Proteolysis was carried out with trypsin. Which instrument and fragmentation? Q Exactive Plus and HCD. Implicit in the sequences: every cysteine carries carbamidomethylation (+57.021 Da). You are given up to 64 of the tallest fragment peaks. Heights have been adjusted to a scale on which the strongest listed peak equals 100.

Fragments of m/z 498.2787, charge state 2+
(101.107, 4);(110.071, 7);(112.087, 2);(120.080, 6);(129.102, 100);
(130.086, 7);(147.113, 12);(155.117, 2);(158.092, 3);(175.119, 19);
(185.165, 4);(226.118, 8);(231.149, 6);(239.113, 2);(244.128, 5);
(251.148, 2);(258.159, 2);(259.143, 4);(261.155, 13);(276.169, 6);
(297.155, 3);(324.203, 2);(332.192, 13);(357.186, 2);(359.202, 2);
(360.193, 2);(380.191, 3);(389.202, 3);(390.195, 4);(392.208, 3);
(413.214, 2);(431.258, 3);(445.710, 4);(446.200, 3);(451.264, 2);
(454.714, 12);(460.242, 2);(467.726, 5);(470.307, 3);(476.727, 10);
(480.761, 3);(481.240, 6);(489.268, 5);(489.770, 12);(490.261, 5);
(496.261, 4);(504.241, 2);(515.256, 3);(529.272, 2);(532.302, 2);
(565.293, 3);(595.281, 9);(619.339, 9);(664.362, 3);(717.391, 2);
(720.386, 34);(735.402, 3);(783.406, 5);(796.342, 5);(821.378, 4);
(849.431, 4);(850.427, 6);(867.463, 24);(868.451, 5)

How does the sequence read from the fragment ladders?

With a charge of 2+, the precursor at m/z 498.2787 amounts to 994.543 Da as a neutral molecule.

From the C-terminus, the y series, with water plus one proton (19.018) as its origin:
y1 147.113: +128.095 = K
y2 261.155: +114.042 = N
y3 332.192: +71.037 = A
y4 431.258: +99.066 = V
y5 532.302: +101.044 = T
y6 619.339: +87.037 = S
y7 720.386: +101.047 = T
y8 867.463: +147.077 = F
Whole peptide (MH+) minus the last y ion: 128.09 = K

Stepping through the b ions from the N-terminus, beginning from a proton (1.007):
b2 276.169: +275.162 = a gap that may be F + K (this step gives no order)
b? 565.293: +289.124 = a gap of unknown composition
b? 664.362: +99.069 = V
b? 735.402: +71.040 = A
Delta (MH+ - H2O - last b): 242.14 = a gap that may be E + L/I, or K + N (this step gives no order)

With a calculated mass of 994.545 Da, KFTSTVANK is the matched peptide.

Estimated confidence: 99%
Peak labels: 101.107 is a_1 | 120.080 is immonium F | 129.102 is y_1-H2O | 130.086 is y_1-NH3 | 147.113 is y_1 | 244.128 is y_2-NH3 | 258.159 is b_2-H2O | 259.143 is b_2-NH3 | 261.155 is y_2 | 276.169 is b_2 | 332.192 is y_3 | 359.202 is b_3-H2O | 360.193 is b_3-NH3 | 389.202 is internal-TSTV | 431.258 is y_4 | 489.268 is parent-H2O^2+ | 489.770 is parent-NH3^2+ | 532.302 is y_5 | 565.293 is b_5 | 619.339 is y_6 | 664.362 is b_6 | 717.391 is b_7-H2O | 720.386 is y_7 | 735.402 is b_7 | 850.427 is y_8-NH3 | 867.463 is y_8